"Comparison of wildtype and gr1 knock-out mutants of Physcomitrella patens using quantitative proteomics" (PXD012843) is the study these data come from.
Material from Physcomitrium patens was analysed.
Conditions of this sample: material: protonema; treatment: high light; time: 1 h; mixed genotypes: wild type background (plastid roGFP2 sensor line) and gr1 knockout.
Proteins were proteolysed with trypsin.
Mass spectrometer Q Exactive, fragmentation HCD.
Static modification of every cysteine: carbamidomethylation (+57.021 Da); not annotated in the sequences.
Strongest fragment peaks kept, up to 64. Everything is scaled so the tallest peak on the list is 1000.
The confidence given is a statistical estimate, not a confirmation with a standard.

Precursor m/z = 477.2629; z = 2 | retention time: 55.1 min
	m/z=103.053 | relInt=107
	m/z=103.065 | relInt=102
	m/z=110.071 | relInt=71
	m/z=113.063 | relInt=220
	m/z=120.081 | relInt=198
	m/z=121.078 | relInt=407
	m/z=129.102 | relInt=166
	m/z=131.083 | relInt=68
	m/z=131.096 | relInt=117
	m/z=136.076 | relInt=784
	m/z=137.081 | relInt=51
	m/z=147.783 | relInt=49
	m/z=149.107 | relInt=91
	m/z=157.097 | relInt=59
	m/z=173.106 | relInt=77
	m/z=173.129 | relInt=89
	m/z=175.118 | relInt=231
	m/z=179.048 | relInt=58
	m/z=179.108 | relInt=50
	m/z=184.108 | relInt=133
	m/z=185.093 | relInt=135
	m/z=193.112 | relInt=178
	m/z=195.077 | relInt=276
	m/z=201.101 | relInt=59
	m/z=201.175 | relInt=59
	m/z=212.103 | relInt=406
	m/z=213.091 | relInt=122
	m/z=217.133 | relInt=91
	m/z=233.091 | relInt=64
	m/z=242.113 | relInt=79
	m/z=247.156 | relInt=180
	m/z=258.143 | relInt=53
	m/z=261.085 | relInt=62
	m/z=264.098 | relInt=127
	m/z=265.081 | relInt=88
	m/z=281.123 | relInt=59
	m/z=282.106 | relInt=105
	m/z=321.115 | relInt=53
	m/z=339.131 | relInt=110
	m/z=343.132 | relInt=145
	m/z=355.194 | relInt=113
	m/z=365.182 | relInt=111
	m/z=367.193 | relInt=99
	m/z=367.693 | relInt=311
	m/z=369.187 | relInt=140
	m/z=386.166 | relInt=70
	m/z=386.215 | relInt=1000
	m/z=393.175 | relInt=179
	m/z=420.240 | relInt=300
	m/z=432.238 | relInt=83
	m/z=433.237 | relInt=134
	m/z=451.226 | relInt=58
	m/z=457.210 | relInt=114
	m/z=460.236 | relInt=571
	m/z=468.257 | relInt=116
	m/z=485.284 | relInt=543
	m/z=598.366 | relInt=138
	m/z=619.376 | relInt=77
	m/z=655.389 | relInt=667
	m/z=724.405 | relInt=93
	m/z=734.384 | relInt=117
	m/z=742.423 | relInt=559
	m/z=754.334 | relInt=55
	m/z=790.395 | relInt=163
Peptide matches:
* NPSGIVPNR - 99%
Modified residues: none; Precursor error: +2.3 ppm; Intensity explained: 46%; Cleavages seen: 7 of 8; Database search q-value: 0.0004; Stretches of unproven order: P7-N8
Peaks accounted for: [(175.12, "y1"), (386.22, "y3"), (485.28, "y4"), (598.37, "y5"), (655.39, "y6"), (742.42, "y7"), (420.24, "y8++"), (212.10, "b2"), (369.19, "y3-NH3"), (724.41, "y7-H2O"), (195.08, "b2-NH3"), (281.12, "b3-H2O"), (282.11, "b3-NH3"), (339.13, "b4-NH3"), (451.23, "b5-H2O"), (184.11, "a2"), (468.26, "p-H2O++"), (157.10, "int(PS-CO)"), (185.09, "int(PS)"), (242.11, "int(PSG)"), (258.14, "int(SGI)")]